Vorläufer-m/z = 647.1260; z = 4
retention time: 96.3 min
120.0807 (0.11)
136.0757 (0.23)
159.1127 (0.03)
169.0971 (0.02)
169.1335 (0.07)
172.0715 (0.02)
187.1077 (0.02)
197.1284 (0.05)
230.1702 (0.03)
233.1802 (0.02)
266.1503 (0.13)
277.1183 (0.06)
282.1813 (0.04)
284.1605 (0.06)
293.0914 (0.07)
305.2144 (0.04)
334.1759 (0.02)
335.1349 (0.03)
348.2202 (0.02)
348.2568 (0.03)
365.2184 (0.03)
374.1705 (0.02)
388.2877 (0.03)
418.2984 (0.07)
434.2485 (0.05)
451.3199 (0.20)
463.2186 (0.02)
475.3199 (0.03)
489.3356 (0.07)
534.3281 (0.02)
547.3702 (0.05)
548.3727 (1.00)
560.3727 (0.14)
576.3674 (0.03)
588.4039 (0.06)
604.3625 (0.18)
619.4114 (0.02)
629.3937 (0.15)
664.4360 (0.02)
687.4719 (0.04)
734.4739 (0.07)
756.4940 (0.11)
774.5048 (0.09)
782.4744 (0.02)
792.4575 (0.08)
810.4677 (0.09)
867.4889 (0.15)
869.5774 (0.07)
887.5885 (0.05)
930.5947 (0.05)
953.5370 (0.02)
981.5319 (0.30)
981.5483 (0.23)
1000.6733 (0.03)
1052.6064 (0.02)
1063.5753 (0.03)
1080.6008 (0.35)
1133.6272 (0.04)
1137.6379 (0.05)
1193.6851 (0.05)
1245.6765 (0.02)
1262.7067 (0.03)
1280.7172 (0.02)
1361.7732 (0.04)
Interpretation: [TMTpro]-IAASYGNVISVFEPVSVPK[TMTpro]
Conf.: 99%
Molecular formula: C108[13C]14H195N23[15N]4O33
Precursor error: -0.5 ppm
Taxon: Rattus norvegicus
Order taken from the database: S4-Y5, V11-E13, P14-V15, S16-V17
Matched peaks: F immonium at 120.0807, Y immonium at 136.0757, internal SV-CO at 159.1127, internal SV-H2O at 169.0971, internal PV-CO at 169.1335, internal GN at 172.0715, internal SV at 187.1077, internal PV at 197.1284, internal PVS-H2O at 266.1503, internal FE at 277.1183, internal PVS at 284.1605, cleaved tag at 305.2144, internal SVF at 334.1759, internal YGN at 335.1349, internal FEP at 374.1705, b1 at 418.2984, y1 at 451.3199, internal SVFE at 463.2186, b2 at 489.3356, y2 at 548.3727, b3 at 560.3727, b4-H2O at 629.3937, y4 at 734.4739, a5 at 782.4744, b5-H2O at 792.4575, b5 at 810.4677, b6 at 867.4889, y6 at 930.5947, a7 at 953.5370, b7 at 981.5319, a8 at 1052.6064, b8-NH3 at 1063.5753, b8 at 1080.6008, b9 at 1193.6851, b10-H2O at 1262.7067, b10 at 1280.7172, b11-H2O at 1361.7732

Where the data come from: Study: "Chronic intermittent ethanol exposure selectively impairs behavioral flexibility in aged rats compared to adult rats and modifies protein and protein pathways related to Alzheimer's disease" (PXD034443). The analysed material came from Rattus norvegicus. Experimental condition: material: hippocampus; time: aged (70 weeks old at start); tmt mix: ethanol gavage and water gavage rats; fraction: 16. The protease here was trypsin. Instrument used: Q Exactive HF.